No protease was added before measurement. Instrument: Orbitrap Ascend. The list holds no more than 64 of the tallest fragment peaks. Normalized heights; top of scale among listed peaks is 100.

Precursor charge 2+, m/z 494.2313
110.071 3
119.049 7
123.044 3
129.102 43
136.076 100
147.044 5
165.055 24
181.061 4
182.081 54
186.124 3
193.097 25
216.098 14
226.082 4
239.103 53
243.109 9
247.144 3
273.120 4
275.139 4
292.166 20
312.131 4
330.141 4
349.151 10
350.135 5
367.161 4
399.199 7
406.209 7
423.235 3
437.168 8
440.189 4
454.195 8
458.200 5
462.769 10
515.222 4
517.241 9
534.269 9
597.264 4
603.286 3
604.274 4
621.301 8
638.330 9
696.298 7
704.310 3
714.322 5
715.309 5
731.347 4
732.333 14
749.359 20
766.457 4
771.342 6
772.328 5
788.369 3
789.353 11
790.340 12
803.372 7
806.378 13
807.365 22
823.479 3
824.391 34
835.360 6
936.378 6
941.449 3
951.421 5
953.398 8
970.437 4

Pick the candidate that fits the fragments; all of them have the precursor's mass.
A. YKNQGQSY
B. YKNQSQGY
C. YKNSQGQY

B; YKNQSQGY. Matching b and y ions: 8 for A, 12 for B and 8 for C.

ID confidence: almost certain, 99%
Marked peaks: Imm-Y 136.076, y1 182.081, int(QS) 216.098, y2 239.103, int(NQ) 243.109, int(SQG) 273.120, b2-NH3 275.139, b2 292.166, int(NQS-H2O) 312.131, int(NQS) 330.141, y3-H2O 349.151, y3-NH3 350.135, y3 367.161, b3 406.209, y4-NH3 437.168, y4 454.195, int(NQSQ) 458.200, b4-NH3 517.241, b4 534.269, b5-H2O 603.286, b5-NH3 604.274, b5 621.301, y6 696.298, b6-H2O 731.347, b6-NH3 732.333, b6 749.359, b7-H2O 788.369, b7-NH3 789.353, b7 806.378, y7-NH3 807.365, y7 824.391